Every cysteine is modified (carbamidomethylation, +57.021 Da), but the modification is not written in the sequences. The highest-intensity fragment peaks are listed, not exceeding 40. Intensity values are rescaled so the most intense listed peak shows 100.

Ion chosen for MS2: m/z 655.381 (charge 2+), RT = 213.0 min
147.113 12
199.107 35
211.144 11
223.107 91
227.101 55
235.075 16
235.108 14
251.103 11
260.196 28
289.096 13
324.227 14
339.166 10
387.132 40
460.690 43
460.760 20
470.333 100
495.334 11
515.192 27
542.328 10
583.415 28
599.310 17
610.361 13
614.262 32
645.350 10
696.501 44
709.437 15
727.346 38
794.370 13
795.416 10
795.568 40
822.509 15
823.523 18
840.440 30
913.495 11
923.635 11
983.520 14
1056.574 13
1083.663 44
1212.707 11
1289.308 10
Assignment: PECQVILPLLK
Estimated confidence: 99%
Molecular formula: C60H104N14O16S | Theoretical neutral mass: 1308.7475 Da | Explained intensity: 63% | From protein: Trifunctional purine biosynthetic protein adenosine-3 (GART, P22102) | Position in protein: 296-306 | Precursor neutral mass: 1308.747 Da | Residues the ladder does not order: P8-L9
Fragment annotation:
147.113  y1
199.107  a2
211.144  internal LP
227.101  b2
260.196  y2
289.096  internal CQ
324.227  internal ILP
387.132  b3
470.333  y4
515.192  b4
542.328  y9++
583.415  y5
614.262  b5
696.501  y6
727.346  b6
795.568  y7
840.440  b7
923.635  y8
1083.663  y9
1212.707  y10

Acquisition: Origin (species): Homo sapiens. Sample conditions: strain: U2OS; material: whole cell lysate; method: SILAC (light vs heavy arginine), Q Exactive Top10 DDA. Fragmentation | HCD.